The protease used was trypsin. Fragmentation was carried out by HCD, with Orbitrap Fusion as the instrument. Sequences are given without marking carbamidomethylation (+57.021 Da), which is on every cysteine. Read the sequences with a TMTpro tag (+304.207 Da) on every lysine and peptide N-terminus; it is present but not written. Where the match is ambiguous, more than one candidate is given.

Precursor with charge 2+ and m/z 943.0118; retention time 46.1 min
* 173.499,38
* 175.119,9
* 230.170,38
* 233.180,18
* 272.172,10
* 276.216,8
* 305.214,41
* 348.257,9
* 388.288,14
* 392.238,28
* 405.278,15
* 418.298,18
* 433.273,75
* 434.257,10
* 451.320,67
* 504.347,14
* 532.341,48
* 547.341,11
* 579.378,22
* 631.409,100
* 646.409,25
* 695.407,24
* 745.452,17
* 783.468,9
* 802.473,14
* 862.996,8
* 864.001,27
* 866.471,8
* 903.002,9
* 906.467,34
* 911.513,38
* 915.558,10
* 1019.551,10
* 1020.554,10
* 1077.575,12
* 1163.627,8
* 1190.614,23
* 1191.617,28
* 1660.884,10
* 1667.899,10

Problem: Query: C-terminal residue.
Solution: K (lysine).

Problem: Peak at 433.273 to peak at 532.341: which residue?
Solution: The spacing comes out at 99.068. That corresponds to valine (V), residue mass 99.068.

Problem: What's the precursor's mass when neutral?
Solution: It comes to 1884.009 Da, via (m/z − 1.00728) × 2.

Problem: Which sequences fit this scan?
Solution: QVVCDLGNPM[Oxidation]K - 99%

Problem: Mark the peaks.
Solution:
- whole tag, 305.214
- a1, 405.278
- b1, 433.273
- y1, 451.320
- a2, 504.347
- b2, 532.341
- b3, 631.409
- y3, 695.407
- y4-CH4SO, 745.452
- y5-CH4SO, 802.473
- y5, 866.471
- b5, 906.467
- y6-CH4SO, 915.558
- b6, 1019.551
- b6 isotope, 1020.554
- b8, 1190.614
- b8 isotope, 1191.617